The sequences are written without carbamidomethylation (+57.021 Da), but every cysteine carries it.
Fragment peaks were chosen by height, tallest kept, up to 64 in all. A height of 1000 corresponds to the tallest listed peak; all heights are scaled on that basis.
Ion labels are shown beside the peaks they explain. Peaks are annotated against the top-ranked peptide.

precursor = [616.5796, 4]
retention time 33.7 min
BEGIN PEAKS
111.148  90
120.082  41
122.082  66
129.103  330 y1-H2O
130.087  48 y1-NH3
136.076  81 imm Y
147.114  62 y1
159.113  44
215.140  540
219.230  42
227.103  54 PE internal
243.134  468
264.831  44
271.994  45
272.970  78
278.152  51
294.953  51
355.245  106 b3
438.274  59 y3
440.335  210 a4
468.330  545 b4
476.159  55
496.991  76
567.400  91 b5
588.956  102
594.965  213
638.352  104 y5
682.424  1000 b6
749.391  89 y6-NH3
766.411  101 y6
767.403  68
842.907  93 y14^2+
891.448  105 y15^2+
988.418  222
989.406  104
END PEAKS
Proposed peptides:
1. RVVIVDPETNKEMSVQEAYKK [90%]
Modified residues: none; Molecular formula: C107H179N29O35S; Calculated mass: 2462.2839 Da; Error: +2.2 ppm; Bond coverage: 9 of 20; Protein's organism: Homo sapiens; Neutral mass: 2462.289 Da

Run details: Sample organism: Homo sapiens. Cleaved with trypsin. Peptide fragmentation: HCD.